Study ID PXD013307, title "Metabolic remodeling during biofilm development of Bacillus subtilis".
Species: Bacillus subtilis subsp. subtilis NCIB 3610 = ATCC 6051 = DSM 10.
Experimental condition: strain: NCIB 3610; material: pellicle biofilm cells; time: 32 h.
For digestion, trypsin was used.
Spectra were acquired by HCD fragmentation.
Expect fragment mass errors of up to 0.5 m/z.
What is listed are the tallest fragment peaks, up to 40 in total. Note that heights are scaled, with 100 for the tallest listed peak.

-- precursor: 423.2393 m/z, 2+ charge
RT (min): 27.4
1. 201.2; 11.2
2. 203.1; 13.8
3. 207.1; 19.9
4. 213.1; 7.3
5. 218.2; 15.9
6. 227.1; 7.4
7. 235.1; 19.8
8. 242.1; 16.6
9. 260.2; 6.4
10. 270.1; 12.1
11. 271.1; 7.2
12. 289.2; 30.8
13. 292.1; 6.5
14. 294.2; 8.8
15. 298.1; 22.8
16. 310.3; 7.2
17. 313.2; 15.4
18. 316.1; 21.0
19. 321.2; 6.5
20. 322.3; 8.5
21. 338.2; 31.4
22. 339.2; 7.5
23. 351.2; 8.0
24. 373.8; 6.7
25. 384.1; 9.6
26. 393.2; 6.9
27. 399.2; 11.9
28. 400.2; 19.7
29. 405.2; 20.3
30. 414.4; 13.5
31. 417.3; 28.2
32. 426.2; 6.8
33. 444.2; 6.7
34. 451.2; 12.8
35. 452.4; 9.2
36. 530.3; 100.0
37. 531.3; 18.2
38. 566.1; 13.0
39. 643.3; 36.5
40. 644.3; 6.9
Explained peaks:
- 201.2: y_2-NH3+
- 203.1: b_2+
- 218.2: y_2+
- 289.2: y_3+
- 298.1: b_3-H2O+
- 316.1: b_3+
- 322.3: y_6++
- 400.2: y_4-NH3+
- 414.4: precursor-H2O++
- 417.3: y_4+
- 530.3: y_5+
- 531.3: y_5+ M+1
- 643.3: y_6+
- 644.3: y_6+ M+1
ID: DSILQAAK
Estimated confidence: confident, 99%
Other possibilities: none close
PTMs: none; Calculated monoisotopic mass: 844.4654 Da; Mass error: -1.6 ppm; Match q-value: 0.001; Source protein: Putative amidohydrolase YtcJ (ytcJ, O34355); Organism: Bacillus subtilis; Order not shown by the fragments: D1-S2, A7-K8